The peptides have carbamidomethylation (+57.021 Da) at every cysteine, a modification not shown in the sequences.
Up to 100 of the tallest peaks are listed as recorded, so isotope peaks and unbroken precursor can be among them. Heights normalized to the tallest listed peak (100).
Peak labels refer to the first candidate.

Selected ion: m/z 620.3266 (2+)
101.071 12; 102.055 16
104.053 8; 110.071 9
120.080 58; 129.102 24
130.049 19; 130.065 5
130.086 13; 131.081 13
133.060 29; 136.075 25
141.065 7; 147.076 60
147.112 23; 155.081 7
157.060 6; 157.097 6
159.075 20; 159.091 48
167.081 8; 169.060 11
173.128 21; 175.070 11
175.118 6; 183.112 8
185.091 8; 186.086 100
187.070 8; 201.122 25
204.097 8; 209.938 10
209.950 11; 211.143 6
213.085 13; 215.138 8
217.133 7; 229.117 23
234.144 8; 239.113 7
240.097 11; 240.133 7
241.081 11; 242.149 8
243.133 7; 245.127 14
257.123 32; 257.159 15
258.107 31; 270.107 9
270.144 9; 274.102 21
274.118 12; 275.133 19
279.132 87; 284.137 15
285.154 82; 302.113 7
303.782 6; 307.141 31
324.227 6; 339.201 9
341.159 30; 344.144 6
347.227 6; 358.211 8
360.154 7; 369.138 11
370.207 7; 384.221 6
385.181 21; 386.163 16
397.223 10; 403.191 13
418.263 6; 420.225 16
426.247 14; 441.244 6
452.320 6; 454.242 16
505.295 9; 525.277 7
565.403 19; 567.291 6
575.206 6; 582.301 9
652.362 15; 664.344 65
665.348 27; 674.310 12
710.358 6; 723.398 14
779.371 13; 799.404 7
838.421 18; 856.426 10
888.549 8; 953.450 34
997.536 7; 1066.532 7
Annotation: 147.076 y1, 275.133 y2, 403.191 y3, 799.404 y6, 856.426 y7, 186.086 b2, 285.154 b3, 384.221 b4, 441.244 b5, 130.049 y1-NH3, 257.123 y2-H2O, 258.107 y2-NH3, 385.181 y3-H2O, 386.163 y3-NH3, 169.060 b2-NH3, 257.159 a3, 341.159 GPW internal, 370.207 IQQ internal, 397.223 PWI internal, 454.242 GPWI internal, 525.277 PWIQ internal, 101.071 imm Q, 159.091 imm W
Top candidate: ANVVGPWIQQQ
Confidence in the match: 99%
Formula: C56H86N16O16 | Theoretical neutral mass: 1238.6408 Da | Backbone bonds with an ion: 7 of 10 | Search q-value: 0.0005 | Protein: Alpha-actinin-1-like (LOC116297027, A0A6P8HXB0) | Precursor neutral mass: 1238.639 Da | Order taken from the database: A1-N2, P6-I8

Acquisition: The sample is from Actinia fragacea. Sample conditions: extract: SDT buffer protein extract, trypsin digest. Digestion: trypsin. The spectra come from Q Exactive HF, and fragmentation was by HCD.